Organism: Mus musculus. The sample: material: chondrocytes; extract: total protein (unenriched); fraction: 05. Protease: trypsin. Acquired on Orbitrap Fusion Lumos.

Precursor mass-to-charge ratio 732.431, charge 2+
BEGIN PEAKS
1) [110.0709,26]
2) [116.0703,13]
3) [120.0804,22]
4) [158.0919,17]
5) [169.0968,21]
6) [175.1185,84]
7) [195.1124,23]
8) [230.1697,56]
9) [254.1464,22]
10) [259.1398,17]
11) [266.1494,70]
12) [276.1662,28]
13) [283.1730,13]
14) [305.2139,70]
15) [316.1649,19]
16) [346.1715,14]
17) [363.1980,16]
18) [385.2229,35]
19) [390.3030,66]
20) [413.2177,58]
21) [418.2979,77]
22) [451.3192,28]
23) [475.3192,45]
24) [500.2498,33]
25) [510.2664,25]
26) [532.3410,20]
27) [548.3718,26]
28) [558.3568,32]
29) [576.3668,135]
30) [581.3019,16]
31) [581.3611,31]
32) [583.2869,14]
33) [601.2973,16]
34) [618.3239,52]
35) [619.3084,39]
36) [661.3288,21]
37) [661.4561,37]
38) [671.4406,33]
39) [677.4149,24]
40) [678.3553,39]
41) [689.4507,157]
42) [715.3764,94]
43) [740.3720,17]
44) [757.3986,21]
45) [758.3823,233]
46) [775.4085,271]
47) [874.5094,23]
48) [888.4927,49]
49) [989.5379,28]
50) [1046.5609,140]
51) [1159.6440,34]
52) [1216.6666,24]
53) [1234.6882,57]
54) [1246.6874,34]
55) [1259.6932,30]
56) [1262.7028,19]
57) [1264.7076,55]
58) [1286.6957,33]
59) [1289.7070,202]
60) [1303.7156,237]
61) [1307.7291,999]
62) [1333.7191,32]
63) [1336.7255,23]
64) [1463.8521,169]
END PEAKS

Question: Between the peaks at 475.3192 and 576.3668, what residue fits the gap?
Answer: The match is threonine (T): gap 101.0476, residue mass 101.0477.

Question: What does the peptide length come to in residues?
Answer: Its length is 11 residues.

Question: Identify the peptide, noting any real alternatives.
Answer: [TMTpro]-LGTLPPAFSTR
Confidence in the match: 0.99
Runners-up: none

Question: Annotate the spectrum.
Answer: 175.1185 y1 | 276.1662 y2 | 363.1980 y3 | 510.2664 y4 | 581.3019 y5 | 678.3553 y6 | 775.4085 y7 | 888.4927 y8 | 989.5379 y9 | 1046.5609 y10 | 418.2979 b1 | 475.3192 b2 | 576.3668 b3 | 689.4507 b4 | 158.0919 y1-NH3 | 259.1398 y2-NH3 | 346.1715 y3-NH3 | 661.3288 y6-NH3 | 757.3986 y7-H2O | 758.3823 y7-NH3 | 558.3568 b3-H2O | 671.4406 b4-H2O | 390.3030 a1 | 548.3718 a3 | 661.4561 a4 | 1463.8521 p | 266.1494 internal PPA | 316.1649 internal PAF | 413.2177 internal PPAF | 500.2498 internal PPAFS | 601.2973 internal PPAFST | 120.0804 imm F | 305.2139 tag ion